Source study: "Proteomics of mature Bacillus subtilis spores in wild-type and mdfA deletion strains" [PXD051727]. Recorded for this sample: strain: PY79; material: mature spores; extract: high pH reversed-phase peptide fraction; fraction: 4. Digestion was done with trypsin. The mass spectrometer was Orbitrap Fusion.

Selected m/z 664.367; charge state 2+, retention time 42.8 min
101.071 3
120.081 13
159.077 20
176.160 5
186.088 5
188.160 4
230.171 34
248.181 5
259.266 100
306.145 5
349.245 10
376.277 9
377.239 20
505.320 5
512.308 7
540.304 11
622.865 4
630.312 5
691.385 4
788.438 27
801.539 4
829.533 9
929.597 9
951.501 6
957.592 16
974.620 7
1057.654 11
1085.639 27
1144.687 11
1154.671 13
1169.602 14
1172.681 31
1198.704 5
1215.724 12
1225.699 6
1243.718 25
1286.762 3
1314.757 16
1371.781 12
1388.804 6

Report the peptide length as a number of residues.
7 residues.

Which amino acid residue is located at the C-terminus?
K = lysine.

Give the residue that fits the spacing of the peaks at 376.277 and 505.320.
It works out to 129.043, which fits glutamate (E) (residue mass 129.043).

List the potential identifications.
#1 [TMT6plex]-FYPGEEK[TMT6plex] [0.99]

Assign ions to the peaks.
376.277 (y1), 505.320 (y2), 691.385 (y4), 788.438 (y5), 951.501 (y6), 377.239 (b1), 540.304 (b2), 349.245 (a1), 512.308 (a2), 120.081 (immonium F), 230.171 (tag ion)

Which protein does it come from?
Phosphoglycerate kinase (pgk, P40924), residues 119 to 125.

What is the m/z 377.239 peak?
That peak, m/z 377.239, is b1: the first residue (F), charge 1+.

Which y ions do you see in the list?
y1, y2, y4, y5 and y6.

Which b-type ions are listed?
b1 and b2.